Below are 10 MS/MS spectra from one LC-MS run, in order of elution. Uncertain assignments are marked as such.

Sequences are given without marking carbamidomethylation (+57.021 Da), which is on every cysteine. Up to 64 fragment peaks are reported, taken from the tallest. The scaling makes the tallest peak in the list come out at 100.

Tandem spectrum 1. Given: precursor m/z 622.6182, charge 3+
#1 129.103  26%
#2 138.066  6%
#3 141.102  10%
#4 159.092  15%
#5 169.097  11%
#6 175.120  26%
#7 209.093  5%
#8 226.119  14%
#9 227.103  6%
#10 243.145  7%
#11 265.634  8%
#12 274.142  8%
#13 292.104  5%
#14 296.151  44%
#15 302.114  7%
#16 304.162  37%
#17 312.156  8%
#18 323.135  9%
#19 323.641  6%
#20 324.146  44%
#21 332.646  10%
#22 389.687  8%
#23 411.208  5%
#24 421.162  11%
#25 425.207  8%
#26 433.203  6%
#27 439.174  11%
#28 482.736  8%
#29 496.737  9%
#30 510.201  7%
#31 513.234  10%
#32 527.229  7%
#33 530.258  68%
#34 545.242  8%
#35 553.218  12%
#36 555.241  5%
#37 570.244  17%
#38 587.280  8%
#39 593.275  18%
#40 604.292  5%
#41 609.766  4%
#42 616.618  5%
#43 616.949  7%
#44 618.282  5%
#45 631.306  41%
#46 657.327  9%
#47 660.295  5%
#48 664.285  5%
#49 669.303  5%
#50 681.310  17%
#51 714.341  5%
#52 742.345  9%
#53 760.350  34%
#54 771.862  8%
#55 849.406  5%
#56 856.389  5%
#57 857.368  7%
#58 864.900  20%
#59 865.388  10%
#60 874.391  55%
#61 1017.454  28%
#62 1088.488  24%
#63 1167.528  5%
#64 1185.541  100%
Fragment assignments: none made
Ranking: no confident match

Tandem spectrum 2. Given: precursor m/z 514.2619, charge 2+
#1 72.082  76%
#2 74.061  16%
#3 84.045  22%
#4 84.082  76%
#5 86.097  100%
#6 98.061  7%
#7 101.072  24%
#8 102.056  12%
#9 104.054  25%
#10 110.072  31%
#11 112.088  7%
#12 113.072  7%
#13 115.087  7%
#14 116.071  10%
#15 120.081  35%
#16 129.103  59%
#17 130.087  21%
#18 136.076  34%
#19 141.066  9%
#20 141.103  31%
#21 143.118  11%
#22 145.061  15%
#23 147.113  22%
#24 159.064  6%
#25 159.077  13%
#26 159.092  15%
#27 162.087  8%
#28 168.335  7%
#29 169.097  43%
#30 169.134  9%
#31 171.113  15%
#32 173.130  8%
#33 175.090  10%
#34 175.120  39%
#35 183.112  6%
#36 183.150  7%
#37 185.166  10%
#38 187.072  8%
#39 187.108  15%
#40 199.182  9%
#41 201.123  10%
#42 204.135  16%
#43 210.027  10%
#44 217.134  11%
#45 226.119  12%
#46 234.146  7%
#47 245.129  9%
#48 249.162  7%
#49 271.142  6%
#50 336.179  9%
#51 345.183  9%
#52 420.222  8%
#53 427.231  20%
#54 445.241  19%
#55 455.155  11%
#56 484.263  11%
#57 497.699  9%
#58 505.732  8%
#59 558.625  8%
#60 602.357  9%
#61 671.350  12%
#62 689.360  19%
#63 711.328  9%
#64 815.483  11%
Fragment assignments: none made
Ranking: no confident match

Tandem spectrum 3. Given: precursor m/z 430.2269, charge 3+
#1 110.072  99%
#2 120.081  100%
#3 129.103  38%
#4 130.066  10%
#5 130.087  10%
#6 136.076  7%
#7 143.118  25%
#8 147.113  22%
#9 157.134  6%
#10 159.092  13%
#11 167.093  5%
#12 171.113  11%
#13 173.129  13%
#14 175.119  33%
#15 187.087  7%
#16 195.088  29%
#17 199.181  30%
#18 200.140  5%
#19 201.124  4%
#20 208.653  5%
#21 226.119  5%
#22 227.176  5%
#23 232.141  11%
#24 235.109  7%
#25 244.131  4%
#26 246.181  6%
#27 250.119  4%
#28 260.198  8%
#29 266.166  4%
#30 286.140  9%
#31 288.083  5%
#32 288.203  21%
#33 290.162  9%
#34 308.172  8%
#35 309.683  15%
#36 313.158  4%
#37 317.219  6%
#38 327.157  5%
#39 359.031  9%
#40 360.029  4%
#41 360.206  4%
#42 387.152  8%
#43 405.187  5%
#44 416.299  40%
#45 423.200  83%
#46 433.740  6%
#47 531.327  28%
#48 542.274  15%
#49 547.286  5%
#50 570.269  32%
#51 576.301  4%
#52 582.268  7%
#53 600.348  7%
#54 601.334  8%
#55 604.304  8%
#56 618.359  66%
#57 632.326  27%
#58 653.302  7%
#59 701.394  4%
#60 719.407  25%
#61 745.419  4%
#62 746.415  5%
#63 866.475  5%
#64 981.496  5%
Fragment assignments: none made
Ranking: no peptide assigned

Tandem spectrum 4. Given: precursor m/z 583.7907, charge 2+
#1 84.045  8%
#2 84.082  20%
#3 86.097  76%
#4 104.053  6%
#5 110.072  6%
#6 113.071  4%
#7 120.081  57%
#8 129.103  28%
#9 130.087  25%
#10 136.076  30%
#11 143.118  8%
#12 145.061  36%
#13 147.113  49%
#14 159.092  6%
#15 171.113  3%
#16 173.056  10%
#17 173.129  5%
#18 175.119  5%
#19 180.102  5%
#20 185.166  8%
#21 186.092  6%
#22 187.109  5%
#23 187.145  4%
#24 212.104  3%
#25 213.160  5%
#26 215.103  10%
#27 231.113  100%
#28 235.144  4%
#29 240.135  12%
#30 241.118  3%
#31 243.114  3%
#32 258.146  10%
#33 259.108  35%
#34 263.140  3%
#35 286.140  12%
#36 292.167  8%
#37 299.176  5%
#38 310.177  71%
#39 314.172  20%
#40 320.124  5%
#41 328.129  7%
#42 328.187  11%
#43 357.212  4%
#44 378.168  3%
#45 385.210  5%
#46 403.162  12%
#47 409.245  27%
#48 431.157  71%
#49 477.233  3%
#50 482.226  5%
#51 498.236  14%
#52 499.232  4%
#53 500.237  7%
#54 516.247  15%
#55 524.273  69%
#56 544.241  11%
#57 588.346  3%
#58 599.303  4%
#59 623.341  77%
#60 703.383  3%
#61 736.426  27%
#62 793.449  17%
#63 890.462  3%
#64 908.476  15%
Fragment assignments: none made
Ranking: unknown

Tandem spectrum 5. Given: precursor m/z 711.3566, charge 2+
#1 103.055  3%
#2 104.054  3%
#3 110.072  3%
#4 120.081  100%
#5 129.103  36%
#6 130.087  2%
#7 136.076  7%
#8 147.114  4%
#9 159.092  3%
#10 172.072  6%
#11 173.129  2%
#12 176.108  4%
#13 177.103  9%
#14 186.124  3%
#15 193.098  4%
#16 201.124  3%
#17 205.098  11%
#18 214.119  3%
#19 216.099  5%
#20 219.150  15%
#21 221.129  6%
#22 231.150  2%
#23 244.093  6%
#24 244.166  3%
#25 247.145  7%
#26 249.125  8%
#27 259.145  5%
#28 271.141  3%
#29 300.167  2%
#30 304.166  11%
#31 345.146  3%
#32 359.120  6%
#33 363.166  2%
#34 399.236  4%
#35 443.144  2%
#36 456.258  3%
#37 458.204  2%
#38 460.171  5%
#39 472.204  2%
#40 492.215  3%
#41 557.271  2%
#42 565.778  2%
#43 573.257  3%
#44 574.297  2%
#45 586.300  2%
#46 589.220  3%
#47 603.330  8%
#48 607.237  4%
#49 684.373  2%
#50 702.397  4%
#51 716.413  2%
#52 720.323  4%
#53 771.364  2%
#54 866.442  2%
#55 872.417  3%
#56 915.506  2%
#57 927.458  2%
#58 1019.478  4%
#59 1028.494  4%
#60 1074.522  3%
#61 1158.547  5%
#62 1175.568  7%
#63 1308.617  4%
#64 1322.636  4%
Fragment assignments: none made
Ranking: unidentified

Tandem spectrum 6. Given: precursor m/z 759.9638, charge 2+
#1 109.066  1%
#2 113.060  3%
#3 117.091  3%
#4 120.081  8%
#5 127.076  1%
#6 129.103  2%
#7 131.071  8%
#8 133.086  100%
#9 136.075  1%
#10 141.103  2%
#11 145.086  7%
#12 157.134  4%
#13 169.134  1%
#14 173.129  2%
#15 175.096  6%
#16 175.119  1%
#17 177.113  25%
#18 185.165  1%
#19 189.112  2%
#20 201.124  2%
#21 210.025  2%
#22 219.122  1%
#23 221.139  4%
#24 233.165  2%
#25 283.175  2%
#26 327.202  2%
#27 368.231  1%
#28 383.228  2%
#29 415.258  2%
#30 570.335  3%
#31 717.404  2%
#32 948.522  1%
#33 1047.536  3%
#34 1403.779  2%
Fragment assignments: none made
Ranking: unknown

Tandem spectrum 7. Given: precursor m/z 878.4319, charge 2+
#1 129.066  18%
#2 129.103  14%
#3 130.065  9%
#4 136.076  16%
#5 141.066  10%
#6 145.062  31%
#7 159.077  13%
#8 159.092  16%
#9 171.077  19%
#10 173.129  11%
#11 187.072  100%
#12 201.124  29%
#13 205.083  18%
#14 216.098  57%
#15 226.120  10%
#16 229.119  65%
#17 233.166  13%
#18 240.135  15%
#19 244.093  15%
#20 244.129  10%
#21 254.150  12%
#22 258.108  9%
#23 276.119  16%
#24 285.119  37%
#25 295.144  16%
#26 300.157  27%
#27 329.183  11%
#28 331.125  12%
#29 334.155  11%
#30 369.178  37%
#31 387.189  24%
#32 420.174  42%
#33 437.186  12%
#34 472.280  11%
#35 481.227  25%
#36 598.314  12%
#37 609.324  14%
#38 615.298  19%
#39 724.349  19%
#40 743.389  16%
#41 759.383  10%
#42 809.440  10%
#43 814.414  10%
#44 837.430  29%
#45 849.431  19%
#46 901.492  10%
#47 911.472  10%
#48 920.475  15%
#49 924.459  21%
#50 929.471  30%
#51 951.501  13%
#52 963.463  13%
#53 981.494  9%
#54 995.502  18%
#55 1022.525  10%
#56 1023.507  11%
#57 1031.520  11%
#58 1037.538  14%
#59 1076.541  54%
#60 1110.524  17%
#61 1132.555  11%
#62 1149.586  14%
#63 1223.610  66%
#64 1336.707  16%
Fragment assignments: none made
Ranking: no peptide assigned

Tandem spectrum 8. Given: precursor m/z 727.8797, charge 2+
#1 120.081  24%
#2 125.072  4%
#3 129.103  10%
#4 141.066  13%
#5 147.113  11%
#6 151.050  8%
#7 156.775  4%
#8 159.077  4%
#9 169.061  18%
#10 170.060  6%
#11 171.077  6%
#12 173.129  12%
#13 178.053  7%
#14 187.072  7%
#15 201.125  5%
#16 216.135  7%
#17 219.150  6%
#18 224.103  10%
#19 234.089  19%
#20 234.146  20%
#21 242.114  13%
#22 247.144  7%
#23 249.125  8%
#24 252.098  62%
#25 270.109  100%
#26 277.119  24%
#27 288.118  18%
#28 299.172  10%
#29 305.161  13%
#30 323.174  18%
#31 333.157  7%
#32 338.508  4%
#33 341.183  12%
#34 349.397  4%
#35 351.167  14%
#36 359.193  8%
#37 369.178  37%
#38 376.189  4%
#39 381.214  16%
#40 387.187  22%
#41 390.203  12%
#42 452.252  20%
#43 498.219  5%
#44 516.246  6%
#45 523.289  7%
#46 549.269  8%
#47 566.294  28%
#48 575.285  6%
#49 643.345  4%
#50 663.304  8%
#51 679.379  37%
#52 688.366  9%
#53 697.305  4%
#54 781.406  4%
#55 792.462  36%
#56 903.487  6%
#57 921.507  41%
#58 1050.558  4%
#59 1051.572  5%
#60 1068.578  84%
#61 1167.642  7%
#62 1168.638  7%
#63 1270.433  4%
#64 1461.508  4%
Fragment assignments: none made
Ranking: none found

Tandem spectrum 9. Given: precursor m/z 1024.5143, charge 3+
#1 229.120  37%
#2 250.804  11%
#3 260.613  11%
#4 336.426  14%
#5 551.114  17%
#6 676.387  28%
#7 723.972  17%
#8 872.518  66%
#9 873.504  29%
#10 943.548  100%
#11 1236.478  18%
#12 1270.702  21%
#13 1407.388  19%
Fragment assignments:
y6	676.387
y8	872.518
y9	943.548
y12	1270.702
b2	229.120
Ranking:
1. EVITFDSVEEFWGVYNNVAPVSELSLK (uncertain, 60%)

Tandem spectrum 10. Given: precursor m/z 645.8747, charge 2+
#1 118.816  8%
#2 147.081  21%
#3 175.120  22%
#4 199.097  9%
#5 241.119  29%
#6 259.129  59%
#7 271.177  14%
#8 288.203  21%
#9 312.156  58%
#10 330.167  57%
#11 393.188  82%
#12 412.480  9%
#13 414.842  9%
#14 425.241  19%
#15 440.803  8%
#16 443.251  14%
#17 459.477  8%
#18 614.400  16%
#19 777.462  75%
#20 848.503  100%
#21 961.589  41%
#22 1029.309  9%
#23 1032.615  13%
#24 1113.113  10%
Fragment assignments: none made
Ranking: no confident match

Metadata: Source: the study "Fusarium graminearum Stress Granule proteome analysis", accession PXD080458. The sample derives from Fusarium graminearum. Stress granule-enriched fraction separated by SDS-PAGE; bands excised and trypsin digested; EASY-nLC-1000 with PepMap C18, 90 min gradient; Q Exactive, positive mode, data-dependent top-10 HCD. Sample conditions: extract: stress granule-enriched fraction. Enzyme used for proteolysis: trypsin. Spectra were acquired on Q Exactive.